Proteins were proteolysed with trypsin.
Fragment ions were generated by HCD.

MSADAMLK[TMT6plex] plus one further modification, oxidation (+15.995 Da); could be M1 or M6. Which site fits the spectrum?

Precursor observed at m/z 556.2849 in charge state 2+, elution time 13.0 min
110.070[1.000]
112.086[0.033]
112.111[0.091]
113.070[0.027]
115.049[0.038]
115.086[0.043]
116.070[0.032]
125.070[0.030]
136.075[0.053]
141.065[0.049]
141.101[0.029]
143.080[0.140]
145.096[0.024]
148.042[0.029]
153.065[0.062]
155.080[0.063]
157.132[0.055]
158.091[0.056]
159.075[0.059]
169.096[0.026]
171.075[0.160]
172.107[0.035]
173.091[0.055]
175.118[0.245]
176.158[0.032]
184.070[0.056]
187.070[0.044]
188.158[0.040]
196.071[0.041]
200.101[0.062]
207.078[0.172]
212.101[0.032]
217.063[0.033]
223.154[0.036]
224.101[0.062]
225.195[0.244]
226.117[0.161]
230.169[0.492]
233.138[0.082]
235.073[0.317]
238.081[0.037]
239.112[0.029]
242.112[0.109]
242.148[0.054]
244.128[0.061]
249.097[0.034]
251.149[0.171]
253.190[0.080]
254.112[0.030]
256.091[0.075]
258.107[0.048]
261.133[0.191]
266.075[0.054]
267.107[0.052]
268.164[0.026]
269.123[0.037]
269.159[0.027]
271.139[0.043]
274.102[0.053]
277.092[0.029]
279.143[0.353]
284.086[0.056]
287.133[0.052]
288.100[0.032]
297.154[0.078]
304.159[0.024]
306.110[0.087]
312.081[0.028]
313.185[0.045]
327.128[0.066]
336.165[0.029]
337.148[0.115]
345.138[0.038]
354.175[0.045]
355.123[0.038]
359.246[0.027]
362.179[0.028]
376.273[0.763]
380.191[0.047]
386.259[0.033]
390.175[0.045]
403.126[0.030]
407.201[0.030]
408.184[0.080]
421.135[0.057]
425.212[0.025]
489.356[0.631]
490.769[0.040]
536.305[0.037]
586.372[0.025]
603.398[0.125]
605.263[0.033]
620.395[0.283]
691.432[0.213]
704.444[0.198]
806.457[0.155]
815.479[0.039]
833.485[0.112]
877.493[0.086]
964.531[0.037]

The site that agrees with b2+ at 235.073, y3+ at 620.395 and y4+ at 691.432 is M1 and not M6. M[Oxidation]SADAMLK[TMT6plex], with M1 as the site.

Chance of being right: 99%
Annotation: 376.273 = y1+, 489.356 = y2+, 620.395 = y3+, 691.432 = y4+, 806.457 = y5+, 877.493 = y6+, 964.531 = y7+, 235.073 = b2+, 306.110 = b3+, 421.135 = b4+, 359.246 = y1-NH3+, 171.075 = b2-CH4SO+, 217.063 = b2-H2O+, 242.112 = b3-CH4SO+, 288.100 = b3-H2O+, 403.126 = b4-H2O+, 207.078 = a2+, 256.091 = SAD-H2O internal, 258.107 = ADA internal, 274.102 = SAD internal, 345.138 = SADA internal, 230.169 = tag ion